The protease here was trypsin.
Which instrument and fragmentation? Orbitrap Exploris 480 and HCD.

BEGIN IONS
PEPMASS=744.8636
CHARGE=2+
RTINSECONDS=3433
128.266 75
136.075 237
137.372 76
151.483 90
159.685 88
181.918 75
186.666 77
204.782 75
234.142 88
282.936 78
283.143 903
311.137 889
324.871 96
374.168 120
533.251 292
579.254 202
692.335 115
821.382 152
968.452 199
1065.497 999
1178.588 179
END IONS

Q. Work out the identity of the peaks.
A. 234.142 y2 | 579.254 y5 | 692.335 y6 | 821.382 y7 | 968.452 y8 | 1065.497 y9 | 533.251 y9^2 | 1178.588 y10 | 311.137 b2 | 283.143 a2 | 374.168 internal-PFE | 136.075 Y immonium

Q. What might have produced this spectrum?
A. YFLPFELAC[+57.0215]NSK
Conf.: 99%
Lower-ranked matches: none found

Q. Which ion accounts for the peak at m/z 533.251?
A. m/z 533.251 is y9^2: the last 9 residues (PFELACNSK), charge 2+.